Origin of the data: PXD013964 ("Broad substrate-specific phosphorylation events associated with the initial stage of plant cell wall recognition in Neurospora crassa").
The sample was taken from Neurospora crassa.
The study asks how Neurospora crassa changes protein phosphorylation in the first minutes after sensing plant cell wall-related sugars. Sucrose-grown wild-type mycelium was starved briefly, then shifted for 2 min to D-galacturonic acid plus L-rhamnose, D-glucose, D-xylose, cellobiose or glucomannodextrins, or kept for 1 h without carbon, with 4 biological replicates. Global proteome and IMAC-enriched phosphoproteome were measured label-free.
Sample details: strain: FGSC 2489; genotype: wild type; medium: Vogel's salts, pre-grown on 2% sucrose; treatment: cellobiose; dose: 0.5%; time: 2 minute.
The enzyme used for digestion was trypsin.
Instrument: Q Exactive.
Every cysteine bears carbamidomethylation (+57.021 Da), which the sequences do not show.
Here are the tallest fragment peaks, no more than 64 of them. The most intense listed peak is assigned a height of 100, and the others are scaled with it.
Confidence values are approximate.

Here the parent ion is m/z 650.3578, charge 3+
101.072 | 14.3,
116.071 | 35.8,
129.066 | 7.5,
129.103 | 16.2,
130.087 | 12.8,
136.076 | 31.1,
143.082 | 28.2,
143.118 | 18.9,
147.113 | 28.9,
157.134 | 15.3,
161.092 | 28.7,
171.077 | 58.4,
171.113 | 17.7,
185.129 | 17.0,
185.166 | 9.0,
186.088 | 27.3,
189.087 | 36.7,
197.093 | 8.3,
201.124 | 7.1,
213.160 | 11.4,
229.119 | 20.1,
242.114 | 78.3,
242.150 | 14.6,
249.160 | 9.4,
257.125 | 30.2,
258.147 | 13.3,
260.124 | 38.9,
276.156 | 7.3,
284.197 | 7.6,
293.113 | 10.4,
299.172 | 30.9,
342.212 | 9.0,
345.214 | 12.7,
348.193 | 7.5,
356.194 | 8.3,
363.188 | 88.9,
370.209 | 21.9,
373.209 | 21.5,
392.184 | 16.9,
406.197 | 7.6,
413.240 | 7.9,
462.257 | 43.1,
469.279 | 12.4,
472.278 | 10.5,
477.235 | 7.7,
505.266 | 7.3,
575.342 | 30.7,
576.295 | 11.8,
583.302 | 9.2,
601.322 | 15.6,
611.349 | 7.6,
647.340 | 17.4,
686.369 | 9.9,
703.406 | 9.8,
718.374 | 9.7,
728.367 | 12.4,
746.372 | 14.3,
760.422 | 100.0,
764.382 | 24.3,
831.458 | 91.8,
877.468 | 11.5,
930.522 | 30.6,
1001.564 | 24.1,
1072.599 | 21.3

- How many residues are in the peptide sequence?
  19 residues.

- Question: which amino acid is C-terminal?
  Lysine, written K.

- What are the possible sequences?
  STAIVEYIAAVAGQLVSEK (0.99)

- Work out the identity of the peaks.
  101.072 imm(Q) | 129.066 AG internal | 129.103 y1-H2O | 130.087 y1-NH3 | 136.076 imm(Y) | 143.082 AA internal | 143.118 AV-CO internal | 147.113 y1 | 157.134 AI-CO internal | 161.092 a2 | 171.077 b2-H2O | 171.113 AV internal | 185.129 AI internal | 185.166 IV-CO internal | 186.088 GQ internal | 189.087 b2 | 201.124 VE-CO internal | 213.160 IV internal | 229.119 VE internal | 242.114 b3-H2O | 242.150 QL internal | 257.125 AGQ internal | 258.147 y2-H2O | 260.124 b3 | 276.156 y2 | 284.197 AIV internal | 293.113 EY internal | 299.172 GQL internal | 345.214 a4 | 348.193 YIA internal | 356.194 VAGQ internal | 363.188 y3 | 370.209 AGQL internal | 373.209 b4 | 392.184 VEY internal | 406.197 EYI internal | 413.240 AIVE internal | 462.257 y4 | 472.278 b5 | 477.235 EYIA internal | 505.266 IVEY internal | 575.342 y5 | 601.322 b6 | 686.369 y6-NH3 | 703.406 y6 | 746.372 b7-H2O | 760.422 y7 | 764.382 b7 | 831.458 y8 | 877.468 b8 | 930.522 y9 | 1001.564 y10 | 1072.599 y11

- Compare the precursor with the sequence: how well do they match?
  Error -0.1 ppm vs. calculated m/z 650.3578.

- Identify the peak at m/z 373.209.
  At m/z 373.209: b4, corresponding to the first 4 residues (STAI), charge 1+.

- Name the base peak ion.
  You are looking at y7 at m/z 760.422, which corresponds to the last 7 residues (GQLVSEK), charge 1+.